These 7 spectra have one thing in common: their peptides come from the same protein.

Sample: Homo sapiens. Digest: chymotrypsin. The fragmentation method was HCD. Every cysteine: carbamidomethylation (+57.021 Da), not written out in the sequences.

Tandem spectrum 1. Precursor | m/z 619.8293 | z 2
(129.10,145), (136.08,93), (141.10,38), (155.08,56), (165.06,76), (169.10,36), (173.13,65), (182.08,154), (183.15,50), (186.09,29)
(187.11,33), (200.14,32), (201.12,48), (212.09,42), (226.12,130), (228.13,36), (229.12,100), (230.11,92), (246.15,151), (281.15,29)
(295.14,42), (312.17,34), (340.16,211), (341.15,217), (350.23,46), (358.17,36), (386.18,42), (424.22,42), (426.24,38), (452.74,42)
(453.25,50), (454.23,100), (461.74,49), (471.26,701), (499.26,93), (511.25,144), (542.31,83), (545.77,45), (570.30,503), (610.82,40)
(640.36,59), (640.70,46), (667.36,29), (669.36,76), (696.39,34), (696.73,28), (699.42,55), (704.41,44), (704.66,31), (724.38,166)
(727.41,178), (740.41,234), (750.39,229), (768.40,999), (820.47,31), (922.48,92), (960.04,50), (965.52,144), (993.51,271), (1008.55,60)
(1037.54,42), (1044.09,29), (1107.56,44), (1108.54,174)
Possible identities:
1) NRDLAPTPGANL: secure
Annotation:
(129.10,145) <unassigned>, (136.08,93) <unassigned>, (141.10,38) <internal-AP-CO>, (155.08,56) <internal-PG>, (165.06,76) <unassigned>, (169.10,36) <internal-AP>, (173.13,65) <unassigned>, (182.08,154) <unassigned>, (183.15,50) <unassigned>, (186.09,29) <internal-AN>
(187.11,33) <unassigned>, (200.14,32) <unassigned>, (201.12,48) <unassigned>, (212.09,42) <unassigned>, (226.12,130) <internal-PGA>, (228.13,36) <y2-H2O>, (229.12,100) <y2-NH3>, (230.11,92) <unassigned>, (246.15,151) <y2>, (281.15,29) <unassigned>
(295.14,42) <unassigned>, (312.17,34) <unassigned>, (340.16,211) <internal-PGAN>, (341.15,217) <unassigned>, (350.23,46) <unassigned>, (358.17,36) <unassigned>, (386.18,42) <b3>, (424.22,42) <b8-H2O++>, (426.24,38) <unassigned>, (452.74,42) <b9-H2O++>
(453.25,50) <unassigned>, (454.23,100) <y5-NH3>, (461.74,49) <b9++>, (471.26,701) <y5>, (499.26,93) <b4>, (511.25,144) <unassigned>, (542.31,83) <a5>, (545.77,45) <b11-NH3++>, (570.30,503) <b5>, (610.82,40) <parent-H2O++>
(640.36,59) <unassigned>, (640.70,46) <unassigned>, (667.36,29) <b6>, (669.36,76) <y7>, (696.39,34) <unassigned>, (696.73,28) <unassigned>, (699.42,55) <unassigned>, (704.41,44) <unassigned>, (704.66,31) <unassigned>, (724.38,166) <unassigned>
(727.41,178) <unassigned>, (740.41,234) <a7>, (750.39,229) <b7-H2O>, (768.40,999) <b7>, (820.47,31) <unassigned>, (922.48,92) <b9>, (960.04,50) <unassigned>, (965.52,144) <a10>, (993.51,271) <b10>, (1008.55,60) <unassigned>
(1037.54,42) <unassigned>, (1044.09,29) <unassigned>, (1107.56,44) <b11>, (1108.54,174) <unassigned>

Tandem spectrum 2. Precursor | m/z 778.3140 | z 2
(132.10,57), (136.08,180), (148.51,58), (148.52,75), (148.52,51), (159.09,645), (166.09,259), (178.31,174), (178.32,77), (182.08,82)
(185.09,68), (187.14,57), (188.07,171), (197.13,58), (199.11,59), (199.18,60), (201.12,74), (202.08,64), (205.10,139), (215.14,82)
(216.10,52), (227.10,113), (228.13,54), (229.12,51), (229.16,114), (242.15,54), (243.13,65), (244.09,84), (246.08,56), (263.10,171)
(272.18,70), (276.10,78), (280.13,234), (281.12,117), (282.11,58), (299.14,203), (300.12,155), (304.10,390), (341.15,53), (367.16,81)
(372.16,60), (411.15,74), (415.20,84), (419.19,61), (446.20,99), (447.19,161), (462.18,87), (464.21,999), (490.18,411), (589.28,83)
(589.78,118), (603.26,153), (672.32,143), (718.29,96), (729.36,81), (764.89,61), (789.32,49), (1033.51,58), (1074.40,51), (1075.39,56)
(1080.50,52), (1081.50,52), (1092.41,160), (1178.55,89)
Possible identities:
1) DGMWIDMNEPSNF: secure
Annotation:
(132.10,57) <unassigned>, (136.08,180) <unassigned>, (148.51,58) <unassigned>, (148.52,75) <unassigned>, (148.52,51) <unassigned>, (159.09,645) <imm W>, (166.09,259) <y1>, (178.31,174) <unassigned>, (178.32,77) <unassigned>, (182.08,82) <unassigned>
(185.09,68) <internal-PS>, (187.14,57) <unassigned>, (188.07,171) <unassigned>, (197.13,58) <unassigned>, (199.11,59) <internal-EP-CO>, (199.18,60) <unassigned>, (201.12,74) <internal-ID-CO>, (202.08,64) <internal-SN>, (205.10,139) <unassigned>, (215.14,82) <unassigned>
(216.10,52) <internal-NE-CO>, (227.10,113) <internal-EP>, (228.13,54) <unassigned>, (229.12,51) <internal-ID>, (229.16,114) <unassigned>, (242.15,54) <unassigned>, (243.13,65) <unassigned>, (244.09,84) <internal-NE>, (246.08,56) <unassigned>, (263.10,171) <y2-NH3>
(272.18,70) <unassigned>, (276.10,78) <a3>, (280.13,234) <y2>, (281.12,117) <internal-PSN-H2O>, (282.11,58) <unassigned>, (299.14,203) <internal-PSN>, (300.12,155) <unassigned>, (304.10,390) <b3>, (341.15,53) <internal-NEP>, (367.16,81) <y3>
(372.16,60) <unassigned>, (411.15,74) <unassigned>, (415.20,84) <internal-WID>, (419.19,61) <unassigned>, (446.20,99) <y4-H2O>, (447.19,161) <y4-NH3>, (462.18,87) <a4>, (464.21,999) <y4>, (490.18,411) <b4>, (589.28,83) <unassigned>
(589.78,118) <unassigned>, (603.26,153) <b5>, (672.32,143) <unassigned>, (718.29,96) <b6>, (729.36,81) <unassigned>, (764.89,61) <unassigned>, (789.32,49) <unassigned>, (1033.51,58) <unassigned>, (1074.40,51) <b9-H2O>, (1075.39,56) <b9-NH3>
(1080.50,52) <unassigned>, (1081.50,52) <unassigned>, (1092.41,160) <b9>, (1178.55,89) <unassigned>

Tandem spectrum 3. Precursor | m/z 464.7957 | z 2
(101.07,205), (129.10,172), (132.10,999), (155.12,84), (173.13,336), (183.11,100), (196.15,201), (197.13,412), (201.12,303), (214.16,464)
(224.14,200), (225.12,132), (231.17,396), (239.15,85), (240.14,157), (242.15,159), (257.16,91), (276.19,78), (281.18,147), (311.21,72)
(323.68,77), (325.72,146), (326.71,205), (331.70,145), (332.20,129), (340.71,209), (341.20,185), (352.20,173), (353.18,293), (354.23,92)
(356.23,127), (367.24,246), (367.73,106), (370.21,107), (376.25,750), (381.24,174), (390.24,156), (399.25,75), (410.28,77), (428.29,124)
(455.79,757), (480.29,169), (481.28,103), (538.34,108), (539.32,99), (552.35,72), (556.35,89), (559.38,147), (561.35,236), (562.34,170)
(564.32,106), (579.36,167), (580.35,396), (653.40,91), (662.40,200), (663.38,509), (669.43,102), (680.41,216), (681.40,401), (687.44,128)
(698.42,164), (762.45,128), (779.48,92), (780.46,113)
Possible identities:
1) QLQKVTVL: secure
Annotation:
(101.07,205) <a1>, (129.10,172) <unassigned>, (132.10,999) <y1>, (155.12,84) <unassigned>, (173.13,336) <internal-VT-CO>, (183.11,100) <internal-VT-H2O>, (196.15,201) <unassigned>, (197.13,412) <unassigned>, (201.12,303) <internal-VT>, (214.16,464) <a2>
(224.14,200) <b2-H2O>, (225.12,132) <b2-NH3>, (231.17,396) <y2>, (239.15,85) <unassigned>, (240.14,157) <unassigned>, (242.15,159) <b2>, (257.16,91) <internal-QK>, (276.19,78) <unassigned>, (281.18,147) <unassigned>, (311.21,72) <unassigned>
(323.68,77) <unassigned>, (325.72,146) <unassigned>, (326.71,205) <unassigned>, (331.70,145) <unassigned>, (332.20,129) <unassigned>, (340.71,209) <b6-H2O++>, (341.20,185) <b6-NH3++>, (352.20,173) <b3-H2O>, (353.18,293) <b3-NH3>, (354.23,92) <unassigned>
(356.23,127) <internal-QKV>, (367.24,246) <unassigned>, (367.73,106) <unassigned>, (370.21,107) <b3>, (376.25,750) <unassigned>, (381.24,174) <unassigned>, (390.24,156) <b7-H2O++>, (399.25,75) <b7++>, (410.28,77) <unassigned>, (428.29,124) <internal-KVTV>
(455.79,757) <parent-H2O++>, (480.29,169) <b4-H2O>, (481.28,103) <b4-NH3>, (538.34,108) <unassigned>, (539.32,99) <unassigned>, (552.35,72) <unassigned>, (556.35,89) <unassigned>, (559.38,147) <y5>, (561.35,236) <unassigned>, (562.34,170) <unassigned>
(564.32,106) <unassigned>, (579.36,167) <b5-H2O>, (580.35,396) <b5-NH3>, (653.40,91) <unassigned>, (662.40,200) <unassigned>, (663.38,509) <unassigned>, (669.43,102) <y6-H2O>, (680.41,216) <b6-H2O>, (681.40,401) <b6-NH3>, (687.44,128) <y6>
(698.42,164) <b6>, (762.45,128) <unassigned>, (779.48,92) <b7-H2O>, (780.46,113) <b7-NH3>

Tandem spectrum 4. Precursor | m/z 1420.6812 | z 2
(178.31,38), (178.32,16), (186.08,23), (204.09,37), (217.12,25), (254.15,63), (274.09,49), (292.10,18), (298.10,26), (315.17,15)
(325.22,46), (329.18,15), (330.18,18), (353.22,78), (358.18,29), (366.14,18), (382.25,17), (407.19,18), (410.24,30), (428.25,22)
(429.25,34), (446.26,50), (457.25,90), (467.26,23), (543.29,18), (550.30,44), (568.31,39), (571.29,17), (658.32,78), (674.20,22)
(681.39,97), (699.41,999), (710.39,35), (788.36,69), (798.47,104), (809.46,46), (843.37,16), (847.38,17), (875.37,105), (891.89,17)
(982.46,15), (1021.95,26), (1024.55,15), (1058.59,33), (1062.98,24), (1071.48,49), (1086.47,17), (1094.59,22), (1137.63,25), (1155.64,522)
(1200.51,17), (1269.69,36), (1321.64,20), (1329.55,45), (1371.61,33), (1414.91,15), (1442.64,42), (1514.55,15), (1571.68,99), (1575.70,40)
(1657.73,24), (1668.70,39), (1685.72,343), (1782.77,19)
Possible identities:
1) IRGSEDGCPNNELENPPYVPGVVGGTL: secure
Annotation:
(178.31,38) <unassigned>, (178.32,16) <unassigned>, (186.08,23) <unassigned>, (204.09,37) <unassigned>, (217.12,25) <unassigned>, (254.15,63) <internal-VPG>, (274.09,49) <unassigned>, (292.10,18) <unassigned>, (298.10,26) <unassigned>, (315.17,15) <internal-VGGT>
(325.22,46) <unassigned>, (329.18,15) <y4-H2O>, (330.18,18) <unassigned>, (353.22,78) <internal-VPGV>, (358.18,29) <internal-PPY>, (366.14,18) <unassigned>, (382.25,17) <unassigned>, (407.19,18) <unassigned>, (410.24,30) <internal-PGVVG>, (428.25,22) <y5-H2O>
(429.25,34) <unassigned>, (446.26,50) <y5>, (457.25,90) <internal-PPYV>, (467.26,23) <internal-PGVVGG>, (543.29,18) <b5>, (550.30,44) <unassigned>, (568.31,39) <unassigned>, (571.29,17) <unassigned>, (658.32,78) <b6>, (674.20,22) <unassigned>
(681.39,97) <y8-H2O>, (699.41,999) <y8>, (710.39,35) <unassigned>, (788.36,69) <unassigned>, (798.47,104) <y9>, (809.46,46) <unassigned>, (843.37,16) <b15++>, (847.38,17) <a8>, (875.37,105) <b8>, (891.89,17) <b16++>
(982.46,15) <unassigned>, (1021.95,26) <b18++>, (1024.55,15) <unassigned>, (1058.59,33) <y11>, (1062.98,24) <b19-NH3++>, (1071.48,49) <b19++>, (1086.47,17) <b10>, (1094.59,22) <unassigned>, (1137.63,25) <y12-H2O>, (1155.64,522) <y12>
(1200.51,17) <b11>, (1269.69,36) <y13>, (1321.64,20) <unassigned>, (1329.55,45) <b12>, (1371.61,33) <unassigned>, (1414.91,15) <unassigned>, (1442.64,42) <b13>, (1514.55,15) <unassigned>, (1571.68,99) <b14>, (1575.70,40) <unassigned>
(1657.73,24) <a15>, (1668.70,39) <b15-NH3>, (1685.72,343) <b15>, (1782.77,19) <b16>

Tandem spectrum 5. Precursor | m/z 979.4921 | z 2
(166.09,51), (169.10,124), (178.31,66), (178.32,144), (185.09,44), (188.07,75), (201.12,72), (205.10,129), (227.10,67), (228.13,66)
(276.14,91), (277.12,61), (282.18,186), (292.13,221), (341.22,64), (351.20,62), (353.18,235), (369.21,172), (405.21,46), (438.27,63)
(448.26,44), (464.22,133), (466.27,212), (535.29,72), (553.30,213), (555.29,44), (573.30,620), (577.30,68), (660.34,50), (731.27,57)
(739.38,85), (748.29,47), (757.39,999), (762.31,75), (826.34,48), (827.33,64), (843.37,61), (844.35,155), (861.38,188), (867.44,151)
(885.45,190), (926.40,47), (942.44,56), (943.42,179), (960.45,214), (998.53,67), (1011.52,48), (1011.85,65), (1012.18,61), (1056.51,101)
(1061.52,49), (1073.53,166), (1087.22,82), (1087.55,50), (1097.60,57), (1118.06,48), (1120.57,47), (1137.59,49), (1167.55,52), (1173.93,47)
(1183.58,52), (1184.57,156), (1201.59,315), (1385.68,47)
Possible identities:
1) LNSNAM[Oxidation]DVVLQPSPALSW: secure
Annotation:
(166.09,51) <unassigned>, (169.10,124) <internal-PA>, (178.31,66) <unassigned>, (178.32,144) <unassigned>, (185.09,44) <internal-PS>, (188.07,75) <unassigned>, (201.12,72) <internal-LS>, (205.10,129) <y1>, (227.10,67) <unassigned>, (228.13,66) <b2>
(276.14,91) <unassigned>, (277.12,61) <unassigned>, (282.18,186) <internal-PAL>, (292.13,221) <y2>, (341.22,64) <internal-VLQ>, (351.20,62) <unassigned>, (353.18,235) <internal-PSPA>, (369.21,172) <internal-SPAL>, (405.21,46) <y3>, (438.27,63) <internal-VLQP>
(448.26,44) <unassigned>, (464.22,133) <unassigned>, (466.27,212) <internal-PSPAL>, (535.29,72) <unassigned>, (553.30,213) <internal-PSPALS>, (555.29,44) <y5-H2O>, (573.30,620) <y5>, (577.30,68) <unassigned>, (660.34,50) <y6>, (731.27,57) <unassigned>
(739.38,85) <y7-H2O>, (748.29,47) <unassigned>, (757.39,999) <y7>, (762.31,75) <b7>, (826.34,48) <unassigned>, (827.33,64) <unassigned>, (843.37,61) <b8-H2O>, (844.35,155) <b8-NH3>, (861.38,188) <b8>, (867.44,151) <y8-H2O>
(885.45,190) <y8>, (926.40,47) <unassigned>, (942.44,56) <b9-H2O>, (943.42,179) <b9-NH3>, (960.45,214) <b9>, (998.53,67) <y9>, (1011.52,48) <unassigned>, (1011.85,65) <unassigned>, (1012.18,61) <unassigned>, (1056.51,101) <b10-NH3>
(1061.52,49) <unassigned>, (1073.53,166) <b10>, (1087.22,82) <unassigned>, (1087.55,50) <unassigned>, (1097.60,57) <y10>, (1118.06,48) <unassigned>, (1120.57,47) <unassigned>, (1137.59,49) <b11-CH4SO>, (1167.55,52) <unassigned>, (1173.93,47) <unassigned>
(1183.58,52) <b11-H2O>, (1184.57,156) <b11-NH3>, (1201.59,315) <b11>, (1385.68,47) <b13>

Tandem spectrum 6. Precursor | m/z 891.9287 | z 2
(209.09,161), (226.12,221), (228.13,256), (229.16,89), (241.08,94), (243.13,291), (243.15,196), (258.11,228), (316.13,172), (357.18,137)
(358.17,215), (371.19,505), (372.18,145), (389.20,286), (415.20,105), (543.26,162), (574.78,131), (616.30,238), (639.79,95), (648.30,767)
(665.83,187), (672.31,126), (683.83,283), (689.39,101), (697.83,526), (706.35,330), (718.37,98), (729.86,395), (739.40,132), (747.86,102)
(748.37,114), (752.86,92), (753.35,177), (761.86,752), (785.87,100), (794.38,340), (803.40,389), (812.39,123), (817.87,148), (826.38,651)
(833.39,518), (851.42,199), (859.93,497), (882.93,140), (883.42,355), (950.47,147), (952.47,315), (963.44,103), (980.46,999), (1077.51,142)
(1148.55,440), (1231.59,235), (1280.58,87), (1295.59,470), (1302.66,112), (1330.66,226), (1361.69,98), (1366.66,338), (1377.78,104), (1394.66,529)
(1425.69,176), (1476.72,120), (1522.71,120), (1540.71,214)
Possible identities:
1) NKDGFRDFPAM[Oxidation]VQEL: secure
Annotation:
(209.09,161) <unassigned>, (226.12,221) <b2-NH3>, (228.13,256) <internal-VQ>, (229.16,89) <unassigned>, (241.08,94) <unassigned>, (243.13,291) <y2-H2O>, (243.15,196) <b2>, (258.11,228) <internal-QE>, (316.13,172) <internal-PAM[Oxidation]>, (357.18,137) <internal-VQE>
(358.17,215) <b3>, (371.19,505) <y3-H2O>, (372.18,145) <y3-NH3>, (389.20,286) <y3>, (415.20,105) <internal-PAM[Oxidation]V>, (543.26,162) <internal-PAM[Oxidation]VQ>, (574.78,131) <b10++>, (616.30,238) <unassigned>, (639.79,95) <b11-NH3++>, (648.30,767) <b11++>
(665.83,187) <unassigned>, (672.31,126) <internal-PAM[Oxidation]VQE>, (683.83,283) <unassigned>, (689.39,101) <unassigned>, (697.83,526) <b12++>, (706.35,330) <y6>, (718.37,98) <b6>, (729.86,395) <unassigned>, (739.40,132) <y7-CH4SO>, (747.86,102) <unassigned>
(748.37,114) <unassigned>, (752.86,92) <b13-H2O++>, (753.35,177) <b13-NH3++>, (761.86,752) <b13++>, (785.87,100) <unassigned>, (794.38,340) <unassigned>, (803.40,389) <y7>, (812.39,123) <unassigned>, (817.87,148) <b14-NH3++>, (826.38,651) <b14++>
(833.39,518) <b7>, (851.42,199) <unassigned>, (859.93,497) <parent-CH4SO++>, (882.93,140) <parent-H2O++>, (883.42,355) <parent-NH3++>, (950.47,147) <y8>, (952.47,315) <a8>, (963.44,103) <b8-NH3>, (980.46,999) <b8>, (1077.51,142) <b9>
(1148.55,440) <b10>, (1231.59,235) <b11-CH4SO>, (1280.58,87) <unassigned>, (1295.59,470) <b11>, (1302.66,112) <unassigned>, (1330.66,226) <b12-CH4SO>, (1361.69,98) <y12-CH4SO>, (1366.66,338) <a12>, (1377.78,104) <unassigned>, (1394.66,529) <b12>
(1425.69,176) <y12>, (1476.72,120) <y13-CH4SO>, (1522.71,120) <b13>, (1540.71,214) <y13>

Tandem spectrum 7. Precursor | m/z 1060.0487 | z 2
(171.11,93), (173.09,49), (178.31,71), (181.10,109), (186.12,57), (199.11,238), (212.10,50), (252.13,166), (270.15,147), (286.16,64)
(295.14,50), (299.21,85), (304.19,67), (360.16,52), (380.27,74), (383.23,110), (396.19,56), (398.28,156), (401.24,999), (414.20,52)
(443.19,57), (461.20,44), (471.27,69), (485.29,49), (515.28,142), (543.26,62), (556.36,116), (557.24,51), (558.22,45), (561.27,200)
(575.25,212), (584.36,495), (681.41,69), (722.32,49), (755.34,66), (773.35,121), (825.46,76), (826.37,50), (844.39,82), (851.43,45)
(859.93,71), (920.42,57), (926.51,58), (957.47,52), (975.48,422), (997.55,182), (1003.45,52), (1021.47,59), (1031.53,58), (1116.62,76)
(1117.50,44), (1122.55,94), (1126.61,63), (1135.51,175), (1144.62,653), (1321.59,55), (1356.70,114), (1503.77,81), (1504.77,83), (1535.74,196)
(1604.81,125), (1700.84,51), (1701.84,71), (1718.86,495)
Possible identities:
1) IGKVWPGSTAFPDFTNPTAL: secure
Annotation:
(171.11,93) <b2>, (173.09,49) <internal-TA>, (178.31,71) <unassigned>, (181.10,109) <internal-PT-H2O>, (186.12,57) <internal-GK>, (199.11,238) <internal-PT>, (212.10,50) <internal-NP>, (252.13,166) <internal-PTA-H2O>, (270.15,147) <internal-PTA>, (286.16,64) <internal-VW>
(295.14,50) <unassigned>, (299.21,85) <b3>, (304.19,67) <y3>, (360.16,52) <internal-FPD>, (380.27,74) <b4-H2O>, (383.23,110) <y4-H2O>, (396.19,56) <unassigned>, (398.28,156) <b4>, (401.24,999) <y4>, (414.20,52) <internal-TNPT>
(443.19,57) <unassigned>, (461.20,44) <internal-PDFT>, (471.27,69) <internal-GKVW>, (485.29,49) <unassigned>, (515.28,142) <y5>, (543.26,62) <unassigned>, (556.36,116) <a5>, (557.24,51) <unassigned>, (558.22,45) <unassigned>, (561.27,200) <internal-PGSTAF>
(575.25,212) <internal-PDFTN>, (584.36,495) <b5>, (681.41,69) <b6>, (722.32,49) <unassigned>, (755.34,66) <unassigned>, (773.35,121) <unassigned>, (825.46,76) <b8>, (826.37,50) <unassigned>, (844.39,82) <unassigned>, (851.43,45) <b16-NH3++>
(859.93,71) <b16++>, (920.42,57) <unassigned>, (926.51,58) <b9>, (957.47,52) <y9-H2O>, (975.48,422) <y9>, (997.55,182) <b10>, (1003.45,52) <unassigned>, (1021.47,59) <unassigned>, (1031.53,58) <unassigned>, (1116.62,76) <a11>
(1117.50,44) <unassigned>, (1122.55,94) <y10>, (1126.61,63) <b11-H2O>, (1135.51,175) <unassigned>, (1144.62,653) <b11>, (1321.59,55) <unassigned>, (1356.70,114) <b13>, (1503.77,81) <b14>, (1504.77,83) <b14 13C>, (1535.74,196) <y15>
(1604.81,125) <b15>, (1700.84,51) <b16-H2O>, (1701.84,71) <b16-NH3>, (1718.86,495) <b16>

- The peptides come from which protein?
  Lysosomal alpha-glucosidase (GAA, P10253).

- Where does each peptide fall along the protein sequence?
  NRDLAPTPGANL (280-291), LNSNAMDVVLQPSPALSW (313-330), NKDGFRDFPAMVQEL (417-431), IGKVWPGSTAFPDFTNPTAL (477-496), DGMWIDMNEPSNF (513-525), IRGSEDGCPNNELENPPYVPGVVGGTL (526-552), QLQKVTVL (900-907).

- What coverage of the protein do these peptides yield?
  In residues: 113 of 952, or 12%.